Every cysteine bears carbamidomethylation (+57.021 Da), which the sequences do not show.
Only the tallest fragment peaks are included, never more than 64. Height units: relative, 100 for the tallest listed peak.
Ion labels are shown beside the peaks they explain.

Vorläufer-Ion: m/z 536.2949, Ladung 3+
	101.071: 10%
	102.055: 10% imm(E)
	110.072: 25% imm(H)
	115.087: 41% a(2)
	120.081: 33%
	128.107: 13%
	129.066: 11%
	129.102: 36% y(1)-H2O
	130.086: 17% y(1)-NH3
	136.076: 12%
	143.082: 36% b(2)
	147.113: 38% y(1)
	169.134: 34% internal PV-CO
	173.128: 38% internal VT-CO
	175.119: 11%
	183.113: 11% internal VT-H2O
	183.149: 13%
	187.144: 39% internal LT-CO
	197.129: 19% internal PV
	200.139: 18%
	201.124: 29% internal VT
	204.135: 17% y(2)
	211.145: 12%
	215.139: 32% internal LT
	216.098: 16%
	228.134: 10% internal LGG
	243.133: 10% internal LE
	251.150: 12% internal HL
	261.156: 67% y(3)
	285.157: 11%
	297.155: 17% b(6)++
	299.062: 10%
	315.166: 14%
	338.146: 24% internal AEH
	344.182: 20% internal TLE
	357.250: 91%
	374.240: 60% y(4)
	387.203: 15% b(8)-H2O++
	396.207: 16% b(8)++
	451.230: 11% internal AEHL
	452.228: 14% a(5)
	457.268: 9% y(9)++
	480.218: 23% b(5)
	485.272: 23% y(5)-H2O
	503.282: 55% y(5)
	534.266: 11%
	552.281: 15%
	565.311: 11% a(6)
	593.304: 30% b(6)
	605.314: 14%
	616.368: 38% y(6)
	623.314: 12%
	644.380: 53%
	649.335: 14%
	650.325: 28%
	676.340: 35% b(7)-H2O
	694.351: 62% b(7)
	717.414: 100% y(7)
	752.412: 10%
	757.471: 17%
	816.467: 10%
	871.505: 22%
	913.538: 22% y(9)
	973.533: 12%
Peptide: AAAEHLTPVTLELGGK (0.90)
Molecular formula: C71H119N19O23; Calculated mass: 1605.8726 Da; Measured neutral mass: 1605.863 Da; Order not fixed by the main ion series: A3-H5

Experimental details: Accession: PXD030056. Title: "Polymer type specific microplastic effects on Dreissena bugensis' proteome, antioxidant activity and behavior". The sample originates from Dreissena rostriformis bugensis. The sample: material: digestive gland. The peptides result from digestion with trypsin. The instrument used was Q Exactive HF-X.